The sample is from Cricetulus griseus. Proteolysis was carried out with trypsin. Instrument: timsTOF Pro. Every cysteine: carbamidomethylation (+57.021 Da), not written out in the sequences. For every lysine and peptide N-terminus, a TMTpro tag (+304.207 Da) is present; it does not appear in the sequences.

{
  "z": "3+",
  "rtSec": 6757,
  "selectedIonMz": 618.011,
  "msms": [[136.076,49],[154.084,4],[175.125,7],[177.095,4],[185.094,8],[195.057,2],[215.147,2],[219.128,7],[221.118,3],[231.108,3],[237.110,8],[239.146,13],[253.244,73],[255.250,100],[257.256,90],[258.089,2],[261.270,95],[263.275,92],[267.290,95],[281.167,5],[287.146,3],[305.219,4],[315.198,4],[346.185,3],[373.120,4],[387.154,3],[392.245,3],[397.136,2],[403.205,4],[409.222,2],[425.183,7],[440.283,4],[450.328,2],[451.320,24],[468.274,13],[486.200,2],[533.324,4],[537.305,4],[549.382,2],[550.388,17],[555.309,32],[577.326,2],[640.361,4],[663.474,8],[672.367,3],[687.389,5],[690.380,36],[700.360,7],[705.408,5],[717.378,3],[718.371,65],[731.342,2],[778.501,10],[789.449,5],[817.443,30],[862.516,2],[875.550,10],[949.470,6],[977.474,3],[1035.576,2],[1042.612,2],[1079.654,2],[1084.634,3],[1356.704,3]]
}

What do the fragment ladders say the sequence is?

The precursor, m/z 618.011 with charge state 3+, has neutral mass 1851.011 Da.

y series, C-terminal end first, starting from the mass of water plus a proton (19.018):
y1 451.320: +432.302 = K(+304.21)
y2 550.388: +99.068 = V
y3 663.474: +113.086 = L/I
y4 778.501: +115.027 = D
y5 875.550: +97.049 = P
y6 1035.576: +160.026 = C(+57.02)
Interval from the last y ion to the full peptide (MH+): 816.44 = a gap, left open

b series, reading in from the N-terminus, initial value a proton (1.007):
b1 468.274: +467.267 = Y with the terminal +304.21
b2 555.309: +87.035 = S
b3 718.371: +163.062 = Y
b4 817.443: +99.072 = V
b5 977.474: +160.031 = C(+57.02)

The matched peptide reads YSYVCPDLVK and has a calculated mass of 1851.010 Da. Caveat: nothing in these steps tells L from I.

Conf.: confident
Assigned peaks:
* 718.371 = b3
* 136.076 = Y immonium
* 690.380 = a3
* 555.309 = b2
* 817.443 = b4
* 451.320 = y1
* 550.388 = y2
* 468.274 = b1
* 778.501 = y4
* 875.550 = y5
* 663.474 = y3
* 700.360 = b3-H2O
* 949.470 = a5
* 789.449 = a4
* 537.305 = b2-H2O
* 440.283 = a1
* 640.361 = y8-H2O++
* 373.120 = internal CPD
* 977.474 = b5
* 486.200 = internal CPDL
* 1035.576 = y6